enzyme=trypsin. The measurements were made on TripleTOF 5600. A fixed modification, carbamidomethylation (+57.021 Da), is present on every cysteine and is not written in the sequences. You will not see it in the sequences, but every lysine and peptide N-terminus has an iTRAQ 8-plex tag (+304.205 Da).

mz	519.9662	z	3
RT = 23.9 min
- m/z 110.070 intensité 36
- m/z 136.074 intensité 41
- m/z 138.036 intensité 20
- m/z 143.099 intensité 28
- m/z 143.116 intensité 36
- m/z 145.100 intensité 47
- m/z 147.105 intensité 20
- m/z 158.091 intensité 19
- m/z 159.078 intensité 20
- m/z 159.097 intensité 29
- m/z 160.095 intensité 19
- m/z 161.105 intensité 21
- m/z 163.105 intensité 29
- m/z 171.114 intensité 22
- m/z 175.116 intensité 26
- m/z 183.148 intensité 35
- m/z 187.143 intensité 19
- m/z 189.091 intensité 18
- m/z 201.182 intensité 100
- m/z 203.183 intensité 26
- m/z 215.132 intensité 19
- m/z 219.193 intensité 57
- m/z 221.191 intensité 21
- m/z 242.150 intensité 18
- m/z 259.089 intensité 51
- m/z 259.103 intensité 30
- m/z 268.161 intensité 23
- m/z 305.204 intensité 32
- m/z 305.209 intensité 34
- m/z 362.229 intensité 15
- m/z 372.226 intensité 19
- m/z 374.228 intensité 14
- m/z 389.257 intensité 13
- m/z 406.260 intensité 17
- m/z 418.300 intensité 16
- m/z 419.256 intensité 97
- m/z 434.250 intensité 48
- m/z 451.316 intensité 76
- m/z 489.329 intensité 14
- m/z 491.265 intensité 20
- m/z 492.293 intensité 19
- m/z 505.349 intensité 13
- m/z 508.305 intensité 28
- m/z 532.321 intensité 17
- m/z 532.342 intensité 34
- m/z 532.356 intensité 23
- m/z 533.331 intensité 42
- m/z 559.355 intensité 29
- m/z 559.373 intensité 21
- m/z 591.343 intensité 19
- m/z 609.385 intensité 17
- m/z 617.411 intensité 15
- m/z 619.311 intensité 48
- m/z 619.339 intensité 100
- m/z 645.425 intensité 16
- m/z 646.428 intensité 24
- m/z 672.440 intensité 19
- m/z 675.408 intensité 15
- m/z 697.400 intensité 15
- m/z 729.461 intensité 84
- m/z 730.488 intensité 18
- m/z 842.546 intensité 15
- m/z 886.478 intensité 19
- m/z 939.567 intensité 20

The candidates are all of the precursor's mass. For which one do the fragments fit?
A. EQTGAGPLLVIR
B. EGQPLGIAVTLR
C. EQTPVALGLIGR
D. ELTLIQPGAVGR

EGQPLGIAVTLR, candidate B.

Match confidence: 99%
Fragment assignments: y1 = 175.12 | y3 = 389.26 | y5 = 559.36 | y6 = 672.44 | y7 = 729.46 | y8 = 842.55 | b1 = 434.25 | b3 = 619.34 | b6 = 886.48 | y1-17 = 158.09 | y3-17 = 372.23 | a1 = 406.26 | a3 = 591.34 | GIA internal = 242.15